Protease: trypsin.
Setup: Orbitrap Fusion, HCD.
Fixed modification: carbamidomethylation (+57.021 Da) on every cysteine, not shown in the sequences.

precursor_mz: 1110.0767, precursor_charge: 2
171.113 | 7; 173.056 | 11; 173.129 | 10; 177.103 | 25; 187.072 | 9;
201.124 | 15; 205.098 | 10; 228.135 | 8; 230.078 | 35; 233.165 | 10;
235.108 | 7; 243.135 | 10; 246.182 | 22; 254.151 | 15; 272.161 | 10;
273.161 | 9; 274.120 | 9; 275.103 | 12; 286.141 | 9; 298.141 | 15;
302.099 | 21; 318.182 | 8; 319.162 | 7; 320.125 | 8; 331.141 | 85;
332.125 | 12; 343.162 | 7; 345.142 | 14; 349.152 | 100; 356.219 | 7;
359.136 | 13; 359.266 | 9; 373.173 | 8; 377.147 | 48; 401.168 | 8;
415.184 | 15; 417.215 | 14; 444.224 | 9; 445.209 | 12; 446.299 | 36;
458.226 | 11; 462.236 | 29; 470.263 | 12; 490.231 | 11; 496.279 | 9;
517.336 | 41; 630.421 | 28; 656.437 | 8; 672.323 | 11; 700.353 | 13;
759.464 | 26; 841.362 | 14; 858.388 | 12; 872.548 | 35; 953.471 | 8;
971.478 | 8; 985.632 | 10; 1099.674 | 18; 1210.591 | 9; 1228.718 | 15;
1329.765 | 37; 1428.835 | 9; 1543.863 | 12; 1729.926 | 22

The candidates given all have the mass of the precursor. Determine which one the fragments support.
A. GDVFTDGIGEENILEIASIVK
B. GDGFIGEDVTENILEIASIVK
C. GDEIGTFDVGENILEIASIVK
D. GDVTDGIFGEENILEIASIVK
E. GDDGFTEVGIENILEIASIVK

B, sequence GDGFIGEDVTENILEIASIVK.

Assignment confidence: 99%
Fragment ions: 246.182: y2, 359.266: y3, 446.299: y4, 517.336: y5, 630.421: y6, 759.464: y7, 872.548: y8, 985.632: y9, 1099.674: y10, 1228.718: y11, 1329.765: y12, 1428.835: y13, 1543.863: y14, 1729.926: y16, 173.056: b2, 230.078: b3, 377.147: b4, 490.231: b5, 359.136: b4-H2O, 349.152: a4, 462.236: a5, 254.151: IAS-H2O internal, 272.161: IAS internal, 302.099: GED internal, 318.182: GFI internal, 320.125: DGF internal, 345.142: TEN internal, 356.219: ILE internal, 401.168: GEDV internal, 415.184: IGED internal, 458.226: TENI internal, 470.263: ENIL internal